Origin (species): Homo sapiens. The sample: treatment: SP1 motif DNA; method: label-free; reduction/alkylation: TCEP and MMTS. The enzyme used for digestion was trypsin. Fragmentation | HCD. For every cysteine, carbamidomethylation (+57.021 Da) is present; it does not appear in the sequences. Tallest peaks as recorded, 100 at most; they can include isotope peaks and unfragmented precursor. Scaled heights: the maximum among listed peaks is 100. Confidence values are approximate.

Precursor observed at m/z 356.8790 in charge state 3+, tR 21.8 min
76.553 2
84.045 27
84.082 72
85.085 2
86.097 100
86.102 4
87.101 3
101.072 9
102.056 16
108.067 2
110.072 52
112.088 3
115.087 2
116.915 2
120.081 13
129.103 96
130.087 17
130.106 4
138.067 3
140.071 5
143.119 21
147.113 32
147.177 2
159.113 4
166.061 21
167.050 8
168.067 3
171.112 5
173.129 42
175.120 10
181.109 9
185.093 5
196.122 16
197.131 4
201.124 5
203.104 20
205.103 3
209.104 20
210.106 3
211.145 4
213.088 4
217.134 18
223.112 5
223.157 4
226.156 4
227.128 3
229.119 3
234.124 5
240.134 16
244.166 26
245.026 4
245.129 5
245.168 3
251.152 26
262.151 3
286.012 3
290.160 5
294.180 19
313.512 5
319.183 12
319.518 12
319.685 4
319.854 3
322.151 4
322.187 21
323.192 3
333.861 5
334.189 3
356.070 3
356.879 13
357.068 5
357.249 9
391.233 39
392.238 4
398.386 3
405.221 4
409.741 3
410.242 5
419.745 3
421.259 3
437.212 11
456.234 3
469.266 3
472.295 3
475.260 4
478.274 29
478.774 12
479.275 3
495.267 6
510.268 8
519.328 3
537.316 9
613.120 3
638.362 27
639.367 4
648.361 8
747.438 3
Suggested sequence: IHAVEKPFK
Est. probability: 0.99
Modifications: none
Chemical formula: C51H81N13O12
Precursor error: +2.2 ppm
Bond coverage: 8 of 8
Neutral mass: 1067.615 Da
Stretches of unproven order: none
Fragment annotation: immonium E-H2O (84.045) | immonium K-NH3 (84.082) | immonium K-NH3 13C (85.085) | immonium L/I (86.097) | immonium L/I 13C (87.101) | immonium E (102.056) | immonium H (110.072) | immonium F (120.081) | y1-H2O (129.103) | y1-NH3 (130.087) | y1-H2O 13C (130.106) | y1 (147.113) | y3^2 (196.122) | a2 (223.157) | b2 (251.152) | y2 (294.180) | y8^3 (319.183) | y8^3 13C (319.518) | y8^3 13C2 (319.854) | b3 (322.187) | b3 13C (323.192) | parent^3 (356.879) | y3 (391.233) | y3 13C (392.238) | y7^2 (409.741) | b4 (421.259) | int. HAVE (437.212) | y8-H2O^2 (469.266) | y8^2 (478.274) | y8^2 13C (478.774) | y8^2 13C2 (479.275) | y4 (519.328) | y5 (648.361) | y6 (747.438)